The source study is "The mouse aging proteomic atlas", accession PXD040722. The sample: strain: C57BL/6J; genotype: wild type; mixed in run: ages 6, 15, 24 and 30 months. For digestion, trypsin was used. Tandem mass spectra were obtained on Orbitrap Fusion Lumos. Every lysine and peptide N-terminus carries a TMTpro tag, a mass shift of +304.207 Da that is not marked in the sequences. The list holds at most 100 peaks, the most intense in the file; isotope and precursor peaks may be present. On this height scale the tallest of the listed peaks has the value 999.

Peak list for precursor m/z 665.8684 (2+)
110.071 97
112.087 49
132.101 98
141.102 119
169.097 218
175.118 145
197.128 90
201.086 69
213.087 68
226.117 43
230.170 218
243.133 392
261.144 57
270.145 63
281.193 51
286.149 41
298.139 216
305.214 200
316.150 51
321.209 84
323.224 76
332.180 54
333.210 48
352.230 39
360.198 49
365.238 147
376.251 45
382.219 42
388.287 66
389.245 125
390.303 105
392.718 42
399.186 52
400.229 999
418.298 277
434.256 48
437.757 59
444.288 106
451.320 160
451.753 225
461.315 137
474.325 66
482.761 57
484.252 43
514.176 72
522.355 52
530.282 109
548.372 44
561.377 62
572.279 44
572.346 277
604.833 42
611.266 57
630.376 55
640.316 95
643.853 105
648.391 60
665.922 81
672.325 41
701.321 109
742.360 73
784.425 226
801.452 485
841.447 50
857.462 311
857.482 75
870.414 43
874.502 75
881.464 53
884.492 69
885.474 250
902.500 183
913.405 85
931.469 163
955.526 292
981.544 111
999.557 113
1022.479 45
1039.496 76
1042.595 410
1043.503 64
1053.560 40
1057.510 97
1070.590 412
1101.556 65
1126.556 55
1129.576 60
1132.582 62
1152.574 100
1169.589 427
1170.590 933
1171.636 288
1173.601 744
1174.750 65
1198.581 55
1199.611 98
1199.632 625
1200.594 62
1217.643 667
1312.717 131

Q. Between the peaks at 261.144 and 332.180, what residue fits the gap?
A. For a gap of 71.036, the match is alanine (A), with residue mass 71.037.

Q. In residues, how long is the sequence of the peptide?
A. 9 residues.

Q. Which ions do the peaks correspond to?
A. 112.087 R-NH3 immonium, 243.133 y2-H2O, 261.144 y2, 270.145 internal-TPA, 298.139 internal-PAE, 305.214 intact tag, 332.180 y3, 392.718 b4-NH3++, 399.186 internal-TPAE, 451.753 b5++, 461.315 b1, 530.282 y5, 561.377 a2, 572.346 b2-NH3, 611.266 internal-PDTPAE, 742.360 y7, 784.425 b4-NH3, 801.452 b4, 870.414 y8, 874.502 a5, 884.492 b5-H2O, 885.474 b5-NH3, 902.500 b5, 981.544 b6-H2O, 999.557 b6, 1042.595 a7, 1053.560 b7-NH3, 1070.590 b7, 1171.636 a8, 1199.632 b8

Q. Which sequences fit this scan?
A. RQPDTPAEL, 99%

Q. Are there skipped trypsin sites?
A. 1 (after R1).